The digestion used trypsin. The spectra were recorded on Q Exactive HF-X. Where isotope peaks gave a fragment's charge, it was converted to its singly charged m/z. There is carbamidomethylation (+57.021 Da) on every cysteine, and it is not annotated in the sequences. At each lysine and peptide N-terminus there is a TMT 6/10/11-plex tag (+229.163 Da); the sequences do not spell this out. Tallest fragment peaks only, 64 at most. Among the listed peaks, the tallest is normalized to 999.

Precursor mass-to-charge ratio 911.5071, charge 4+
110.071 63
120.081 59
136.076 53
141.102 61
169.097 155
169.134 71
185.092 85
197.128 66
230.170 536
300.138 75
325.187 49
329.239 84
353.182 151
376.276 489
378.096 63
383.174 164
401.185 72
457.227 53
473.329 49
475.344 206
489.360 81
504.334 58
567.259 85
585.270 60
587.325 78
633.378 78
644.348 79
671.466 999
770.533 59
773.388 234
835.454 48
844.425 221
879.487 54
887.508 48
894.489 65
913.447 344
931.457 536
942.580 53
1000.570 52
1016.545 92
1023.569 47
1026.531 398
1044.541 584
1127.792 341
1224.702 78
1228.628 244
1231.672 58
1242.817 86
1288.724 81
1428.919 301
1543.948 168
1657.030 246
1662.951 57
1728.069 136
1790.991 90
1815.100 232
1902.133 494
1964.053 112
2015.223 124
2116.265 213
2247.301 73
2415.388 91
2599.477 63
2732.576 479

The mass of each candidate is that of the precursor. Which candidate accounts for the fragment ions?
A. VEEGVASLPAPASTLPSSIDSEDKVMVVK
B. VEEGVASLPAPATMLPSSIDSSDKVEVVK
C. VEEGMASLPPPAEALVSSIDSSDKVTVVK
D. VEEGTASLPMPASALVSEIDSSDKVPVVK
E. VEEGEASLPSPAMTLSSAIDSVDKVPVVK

Best fit: E

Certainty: firm, 99%
Peak annotations:
* 141.102 = int. PA-CO
* 169.097 = int. PA
* 169.134 = int. VP-CO
* 185.092 = int. PS
* 197.128 = int. VP
* 230.170 = intact tag
* 300.138 = int. PAM
* 329.239 = b1
* 353.182 = int. PSPA
* 376.276 = y1
* 401.185 = int. PAMT
* 475.344 = y2
* 585.270 = int. PSPAMT
* 587.325 = b3
* 644.348 = b4
* 671.466 = y4
* 770.533 = y5
* 773.388 = b5
* 844.425 = b6
* 913.447 = b7-H2O
* 931.457 = b7
* 1000.570 = y25^3
* 1016.545 = a8
* 1026.531 = b8-H2O
* 1044.541 = b8
* 1127.792 = y6
* 1228.628 = b10
* 1242.817 = y7
* 1428.919 = y9
* 1543.948 = y10
* 1657.030 = y11
* 1728.069 = y12
* 1815.100 = y13
* 1902.133 = y14
* 2015.223 = y15
* 2116.265 = y16
* 2247.301 = y17
* 2415.388 = y19
* 2599.477 = y21